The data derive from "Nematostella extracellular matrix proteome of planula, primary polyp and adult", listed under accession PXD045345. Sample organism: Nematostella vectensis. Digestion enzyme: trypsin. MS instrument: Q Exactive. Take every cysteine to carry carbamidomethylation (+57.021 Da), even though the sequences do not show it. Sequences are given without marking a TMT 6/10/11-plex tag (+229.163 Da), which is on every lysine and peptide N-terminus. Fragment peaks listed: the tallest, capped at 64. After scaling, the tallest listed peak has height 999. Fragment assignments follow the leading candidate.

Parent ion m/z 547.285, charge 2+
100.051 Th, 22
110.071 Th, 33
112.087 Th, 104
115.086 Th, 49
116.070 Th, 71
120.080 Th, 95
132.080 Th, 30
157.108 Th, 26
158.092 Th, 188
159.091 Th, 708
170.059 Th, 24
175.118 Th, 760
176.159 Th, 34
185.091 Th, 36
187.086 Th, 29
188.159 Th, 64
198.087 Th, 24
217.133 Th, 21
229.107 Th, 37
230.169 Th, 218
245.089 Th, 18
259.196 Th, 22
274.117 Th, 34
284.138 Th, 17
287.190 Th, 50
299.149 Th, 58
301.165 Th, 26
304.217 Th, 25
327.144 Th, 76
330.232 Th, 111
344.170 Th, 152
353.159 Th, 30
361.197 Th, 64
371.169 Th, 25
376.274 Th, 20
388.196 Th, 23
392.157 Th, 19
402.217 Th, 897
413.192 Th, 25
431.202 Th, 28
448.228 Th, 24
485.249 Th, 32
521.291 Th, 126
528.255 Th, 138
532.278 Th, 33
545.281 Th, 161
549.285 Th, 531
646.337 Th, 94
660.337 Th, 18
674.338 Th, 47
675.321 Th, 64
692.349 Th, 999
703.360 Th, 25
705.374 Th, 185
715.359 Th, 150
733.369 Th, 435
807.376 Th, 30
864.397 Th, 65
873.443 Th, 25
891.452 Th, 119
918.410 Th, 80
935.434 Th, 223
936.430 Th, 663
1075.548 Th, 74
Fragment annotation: 175.118 = y1; 361.197 = y2; 448.228 = y3; 545.281 = y4; 692.349 = y5; 807.376 = y6; 287.190 = b1; 402.217 = b2; 549.285 = b3; 646.337 = b4; 733.369 = b5; 157.108 = y1-H2O; 158.092 = y1-NH3; 344.170 = y2-NH3; 431.202 = y3-NH3; 528.255 = y4-NH3; 674.338 = y5-H2O; 675.321 = y5-NH3; 715.359 = b5-H2O; 259.196 = a1; 521.291 = a3; 705.374 = a5; 185.091 = internal-PS; 274.117 = internal-SW; 353.159 = internal-PSW-H2O; 371.169 = internal-PSW; 112.087 = Imm-R-NH3; 120.080 = Imm-F; 159.091 = Imm-W; 230.169 = intact tag
Proposed peptides:
#1 GDFPSWR	secure
Modified residues: only the fixed ones; Formula: C48[13C]4H73N12[15N]O13; Calculated monoisotopic mass: 1092.5555 Da; Share of listed intensity explained: 74%; Cleavages seen: 6 of 6; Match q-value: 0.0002; Precursor neutral mass: 1092.555 Da